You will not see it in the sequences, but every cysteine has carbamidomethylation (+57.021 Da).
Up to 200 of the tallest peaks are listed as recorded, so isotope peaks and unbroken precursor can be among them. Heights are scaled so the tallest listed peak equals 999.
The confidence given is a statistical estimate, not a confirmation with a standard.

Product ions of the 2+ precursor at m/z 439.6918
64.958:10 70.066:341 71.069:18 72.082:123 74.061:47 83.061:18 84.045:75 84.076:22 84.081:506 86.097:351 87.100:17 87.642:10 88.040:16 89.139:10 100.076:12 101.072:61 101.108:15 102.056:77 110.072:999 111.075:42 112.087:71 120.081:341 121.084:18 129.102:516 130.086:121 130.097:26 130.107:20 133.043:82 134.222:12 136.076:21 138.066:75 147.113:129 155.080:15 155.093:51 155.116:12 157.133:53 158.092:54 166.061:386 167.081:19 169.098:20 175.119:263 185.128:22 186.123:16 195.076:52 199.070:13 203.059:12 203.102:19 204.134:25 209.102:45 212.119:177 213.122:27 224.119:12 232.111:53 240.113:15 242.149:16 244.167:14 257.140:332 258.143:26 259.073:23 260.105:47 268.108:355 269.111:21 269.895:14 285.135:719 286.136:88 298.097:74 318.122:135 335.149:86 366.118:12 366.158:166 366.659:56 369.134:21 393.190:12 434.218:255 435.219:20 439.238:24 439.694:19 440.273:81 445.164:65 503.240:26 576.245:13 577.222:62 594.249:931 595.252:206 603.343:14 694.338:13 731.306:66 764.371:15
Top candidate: FHCVCR, probability 98%
Formula: C36H55N13O9S2; Monoisotopic mass: 877.3687 Da; Precursor mass error: +0.4 ppm; Backbone bonds with an ion: 5 of 5; Protein: Small ribosomal subunit protein bS1m (MRPS28, Q9Y2Q9); Location: 120-125; Protein's organism: Homo sapiens; Residues whose order the peaks leave open: none
Marked peaks:
110.072  H immonium
594.249  y4
285.135  b2
120.081  F immonium
257.140  a2
175.119  y1
434.218  y3
595.252  y4 13C
366.158  y5 2+
318.122  y2-NH3
72.082  V immonium
286.136  b2 13C
335.149  y2
133.043  C(cam) immonium
298.097  int HC
112.087  R-NH3 immonium
731.306  y5
445.164  b3
577.222  y4-NH3
366.659  y5 2+ 13C
158.092  y1-NH3
232.111  int CV-CO
260.105  int CV
111.075  H immonium 13C
258.143  a2 13C
435.219  y3 13C
439.694  p 2+
121.084  F immonium 13C

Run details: The sample comes from Homo sapiens. Recorded for this sample: material: cell line; strain: OVCAR5. Protease for the digest: trypsin. Fragment ions were generated by HCD.